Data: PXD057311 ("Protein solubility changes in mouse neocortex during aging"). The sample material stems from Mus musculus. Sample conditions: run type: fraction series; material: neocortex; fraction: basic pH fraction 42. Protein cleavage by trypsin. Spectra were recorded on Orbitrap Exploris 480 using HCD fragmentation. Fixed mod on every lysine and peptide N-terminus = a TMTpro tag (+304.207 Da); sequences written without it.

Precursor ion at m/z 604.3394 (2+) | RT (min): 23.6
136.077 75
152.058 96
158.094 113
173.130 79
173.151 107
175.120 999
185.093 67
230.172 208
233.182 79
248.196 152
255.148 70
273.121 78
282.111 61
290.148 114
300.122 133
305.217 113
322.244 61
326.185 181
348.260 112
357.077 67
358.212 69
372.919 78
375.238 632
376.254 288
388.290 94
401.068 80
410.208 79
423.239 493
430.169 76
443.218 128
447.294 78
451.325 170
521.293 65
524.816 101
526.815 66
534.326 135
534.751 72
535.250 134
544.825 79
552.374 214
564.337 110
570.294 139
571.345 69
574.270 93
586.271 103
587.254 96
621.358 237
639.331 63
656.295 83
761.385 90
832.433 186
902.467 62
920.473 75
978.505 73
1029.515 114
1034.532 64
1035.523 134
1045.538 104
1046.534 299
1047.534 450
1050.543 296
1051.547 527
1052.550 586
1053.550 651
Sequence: AASSPDSLR, probability 99%
PTMs: only the fixed ones
Calculated mass: 1206.6529 Da
Error: +9.4 ppm
Backbone bonds with an ion: 7 of 8
Protein: Plexin-A3 (Plxna3, P70208)
Residues: 1605-1613
Taxon: Mus musculus
Precursor neutral mass: 1206.664 Da
Residues whose order the peaks leave open: P5-D6
Interpreted peaks: 175.12 y1 | 375.24 y3 | 376.25 b1 | 621.36 b4 | 570.29 y5-NH3 | 534.33 b3 | 300.12 int. SPD | 305.22 tag ion | 158.09 y1-NH3 | 348.26 a1 | 761.39 y7 | 447.29 b2 | 920.47 b7 | 358.21 y3-NH3 | 902.47 b7-H2O | 282.11 int. SPD-H2O